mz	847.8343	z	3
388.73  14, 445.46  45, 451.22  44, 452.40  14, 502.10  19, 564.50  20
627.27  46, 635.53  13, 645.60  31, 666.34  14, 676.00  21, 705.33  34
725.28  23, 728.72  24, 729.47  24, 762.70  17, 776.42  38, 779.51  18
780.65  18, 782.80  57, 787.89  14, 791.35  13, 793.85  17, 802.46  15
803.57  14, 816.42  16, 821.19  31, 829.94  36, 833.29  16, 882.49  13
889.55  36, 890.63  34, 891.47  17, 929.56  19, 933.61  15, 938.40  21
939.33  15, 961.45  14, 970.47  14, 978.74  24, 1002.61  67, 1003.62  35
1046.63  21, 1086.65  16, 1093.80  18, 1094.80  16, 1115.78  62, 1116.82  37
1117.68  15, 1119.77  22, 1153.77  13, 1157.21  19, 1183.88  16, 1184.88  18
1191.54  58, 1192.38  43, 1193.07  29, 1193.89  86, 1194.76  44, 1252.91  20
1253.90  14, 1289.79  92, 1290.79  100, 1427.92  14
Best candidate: [+304.2071]-SAELALLLHPVDQANTLK[+304.2071] (confident)
Mods: a TMTpro tag on the N-terminus and a TMTpro tag on K18 | Mass error: -0.5 ppm | Explained intensity: 41% | Observed mass: 2540.481 Da
Peak labels: y1 at 451.22; y1 isotope at 452.40; y2 at 564.50; b9(2+) at 627.27; y9(2+) at 645.60; b4 at 705.33; b11(2+) at 725.28; b5 at 776.42; y4 at 779.51; b12(2+) at 782.80; b14(2+) at 882.49; b6 at 889.55; y6 at 978.74; b7 at 1002.61; b7 isotope at 1003.62; y7 at 1093.80; b8 at 1115.78; b8 isotope at 1116.82; b9 at 1252.91; b9 isotope at 1253.90; y9 at 1289.79

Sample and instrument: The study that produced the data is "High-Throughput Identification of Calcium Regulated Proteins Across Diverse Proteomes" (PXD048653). Sample organism: Homo sapiens. Sample conditions: strain: HEK293T; material: cell lysate, soluble fraction after heating; treatment: thermal gradient 42-62 °C (PISA); fraction: 2. Proteins were digested with trypsin. Acquired on Orbitrap Eclipse with CID. Expect fragment mass errors of up to 0.5 m/z.